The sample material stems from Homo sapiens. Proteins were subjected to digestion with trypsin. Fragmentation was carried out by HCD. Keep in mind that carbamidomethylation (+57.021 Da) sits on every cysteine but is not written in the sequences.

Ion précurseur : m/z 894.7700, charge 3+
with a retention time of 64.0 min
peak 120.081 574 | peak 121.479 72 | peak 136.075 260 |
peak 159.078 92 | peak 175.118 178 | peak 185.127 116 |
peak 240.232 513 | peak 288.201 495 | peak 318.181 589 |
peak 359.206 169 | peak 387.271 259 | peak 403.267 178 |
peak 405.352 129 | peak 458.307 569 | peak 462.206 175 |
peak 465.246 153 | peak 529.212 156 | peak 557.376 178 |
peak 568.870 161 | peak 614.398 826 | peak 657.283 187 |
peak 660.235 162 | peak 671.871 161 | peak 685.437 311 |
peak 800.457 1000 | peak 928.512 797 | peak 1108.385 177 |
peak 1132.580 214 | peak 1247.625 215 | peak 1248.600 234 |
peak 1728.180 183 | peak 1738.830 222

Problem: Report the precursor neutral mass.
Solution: It comes to 2681.288 Da, via (m/z − 1.00728) × 3.

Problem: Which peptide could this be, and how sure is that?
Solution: IGFIFVVNDSEDVDGM(ox)QDAGVAVLR
P(correct): 99%
Also possible: nothing close

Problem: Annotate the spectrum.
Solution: 120.081 immonium F; 175.118 y1; 288.201 y2; 318.181 b3; 387.271 y3; 458.307 y4; 465.246 internal GFIF; 557.376 y5; 614.398 y6; 685.437 y7; 800.457 y8; 928.512 y9; 1132.580 y11

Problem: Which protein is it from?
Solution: UDP-glucose:glycoprotein glucosyltransferase 1 (UGGT1, Q9NYU2), residues 529 to 553.

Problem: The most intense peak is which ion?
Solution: Identity of m/z 800.457: y8 - the last 8 residues (DAGVAVLR), charge 1+.

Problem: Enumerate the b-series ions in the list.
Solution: b3.